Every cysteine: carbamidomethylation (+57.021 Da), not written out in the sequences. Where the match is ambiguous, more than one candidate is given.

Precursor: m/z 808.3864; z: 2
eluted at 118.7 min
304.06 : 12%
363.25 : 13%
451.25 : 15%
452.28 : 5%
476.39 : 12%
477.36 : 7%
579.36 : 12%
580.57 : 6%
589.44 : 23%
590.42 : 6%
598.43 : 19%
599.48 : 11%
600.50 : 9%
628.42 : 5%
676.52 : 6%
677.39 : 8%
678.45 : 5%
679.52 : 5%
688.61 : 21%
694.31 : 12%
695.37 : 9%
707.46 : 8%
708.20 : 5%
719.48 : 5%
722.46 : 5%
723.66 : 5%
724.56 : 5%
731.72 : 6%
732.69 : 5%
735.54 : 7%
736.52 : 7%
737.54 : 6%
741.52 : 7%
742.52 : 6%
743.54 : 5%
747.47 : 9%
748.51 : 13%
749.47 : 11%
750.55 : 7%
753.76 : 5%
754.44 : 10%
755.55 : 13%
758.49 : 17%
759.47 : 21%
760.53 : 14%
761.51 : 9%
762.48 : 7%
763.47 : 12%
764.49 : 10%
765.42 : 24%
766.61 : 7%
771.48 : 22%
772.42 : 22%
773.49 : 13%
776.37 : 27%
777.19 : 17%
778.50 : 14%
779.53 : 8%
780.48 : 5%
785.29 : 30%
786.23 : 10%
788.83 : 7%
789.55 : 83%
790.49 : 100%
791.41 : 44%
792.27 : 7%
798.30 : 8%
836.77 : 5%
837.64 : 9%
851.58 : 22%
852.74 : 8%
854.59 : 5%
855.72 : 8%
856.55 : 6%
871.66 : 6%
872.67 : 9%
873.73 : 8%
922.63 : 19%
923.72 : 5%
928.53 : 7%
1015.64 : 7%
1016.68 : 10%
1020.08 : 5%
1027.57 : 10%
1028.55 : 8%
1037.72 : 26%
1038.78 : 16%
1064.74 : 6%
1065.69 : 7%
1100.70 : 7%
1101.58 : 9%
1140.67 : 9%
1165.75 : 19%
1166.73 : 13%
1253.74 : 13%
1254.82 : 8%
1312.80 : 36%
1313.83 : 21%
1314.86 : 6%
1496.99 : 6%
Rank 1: CE(me)FQDAYVLLSEK [90%]
Chemical formula: C72H110N16O24S
Theoretical neutral mass: 1614.7600 Da
Cleavages seen: 9 of 12
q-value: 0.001
From protein: 60 kDa heat shock protein, mitochondrial (HSPD1, P10809)
Residues: 237-249
What each peak is:
| m/z | ion |
|---|---|
| 304.06 | b2 |
| 363.25 | y3 |
| 451.25 | b3 |
| 452.28 | b3 M+1 |
| 476.39 | y4 |
| 579.36 | b4 |
| 589.44 | y5 |
| 590.42 | y5 M+1 |
| 677.39 | b5-17 |
| 688.61 | y6 |
| 694.31 | b5 |
| 747.47 | b6-18 |
| 765.42 | b6 |
| 766.61 | b6 M+1 |
| 851.58 | y7 |
| 852.74 | y7 M+1 |
| 922.63 | y8 |
| 923.72 | y8 M+1 |
| 928.53 | b7 |
| 1027.57 | b8 |
| 1028.55 | b8 M+1 |
| 1037.72 | y9 |
| 1038.78 | y9 M+1 |
| 1140.67 | b9 |
| 1165.75 | y10 |
| 1166.73 | y10 M+1 |
| 1253.74 | b10 |
| 1254.82 | b10 M+1 |
| 1312.80 | y11 |
| 1313.83 | y11 M+1 |

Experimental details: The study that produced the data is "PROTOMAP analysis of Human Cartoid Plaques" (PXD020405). Source species: Homo sapiens. 100 µg protein extract separated on 10% SDS-PAGE; each lane cut into 22 bands, in-gel trypsin digestion; label-free LC-MS/MS on LTQ or LTQ Orbitrap Velos. Sample conditions: material: carotid atherosclerotic plaque tissue; clinical group: carotid atherosclerosis; method: SDS-PAGE in-gel tryptic digest, label-free LC-MS/MS; fraction: gel band 9. Enzyme used for proteolysis: trypsin. Note that fragmentation was by CID. Fragment masses are of low resolution, good to about 0.5 m/z.